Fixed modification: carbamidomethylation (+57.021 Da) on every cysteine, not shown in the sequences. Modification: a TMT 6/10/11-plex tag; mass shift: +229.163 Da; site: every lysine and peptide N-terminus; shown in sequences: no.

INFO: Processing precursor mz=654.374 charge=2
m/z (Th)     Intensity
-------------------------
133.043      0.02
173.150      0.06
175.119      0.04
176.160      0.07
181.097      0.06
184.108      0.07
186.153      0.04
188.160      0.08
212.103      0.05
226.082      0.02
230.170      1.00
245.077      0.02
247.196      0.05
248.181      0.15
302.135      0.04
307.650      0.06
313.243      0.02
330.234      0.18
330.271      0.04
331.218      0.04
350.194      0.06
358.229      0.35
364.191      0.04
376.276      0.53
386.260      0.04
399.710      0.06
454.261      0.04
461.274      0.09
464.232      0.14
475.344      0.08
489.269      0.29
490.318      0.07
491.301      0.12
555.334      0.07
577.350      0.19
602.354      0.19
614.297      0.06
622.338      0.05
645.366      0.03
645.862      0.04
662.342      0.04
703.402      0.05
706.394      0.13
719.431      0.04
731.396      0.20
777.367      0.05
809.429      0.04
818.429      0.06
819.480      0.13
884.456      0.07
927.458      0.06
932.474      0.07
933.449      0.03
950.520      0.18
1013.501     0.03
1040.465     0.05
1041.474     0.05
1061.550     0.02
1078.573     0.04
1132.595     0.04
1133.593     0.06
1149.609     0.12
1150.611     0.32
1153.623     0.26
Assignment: QMLESNK (high)
Intensity explained: 56%; Backbone bonds with an ion: 6 of 6; Protein: AP-3 complex subunit beta-1 (AP3B1, O00203); Protein positions: 49-55; Taxon: Homo sapiens; Neutral mass: 1306.733 Da
Ions assigned: 230.170 tag ion; 330.234 a1+; 358.229 b1+; 376.276 y1+; 461.274 a2+; 489.269 b2+; 490.318 y2+; 577.350 y3+; 602.354 b3+; 645.366 p-H2O++; 645.862 p-NH3++; 703.402 a4+; 706.394 y4+; 731.396 b4+; 818.429 b5+; 819.480 y5+; 932.474 b6+; 950.520 y6+

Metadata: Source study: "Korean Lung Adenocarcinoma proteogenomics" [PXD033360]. Sample from Homo sapiens. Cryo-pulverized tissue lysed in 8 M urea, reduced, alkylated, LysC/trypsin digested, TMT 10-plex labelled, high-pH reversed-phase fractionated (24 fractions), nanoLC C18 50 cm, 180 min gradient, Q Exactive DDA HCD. Sample conditions: material: lung tissue; clinical group: never-smoker lung adenocarcinoma without EGFR or ALK alteration; extract: tryptic peptides, high-pH reversed-phase fraction, global proteome; fraction: 22. Proteins were proteolysed with trypsin. Acquisition details: instrument Q Exactive, fragmentation HCD.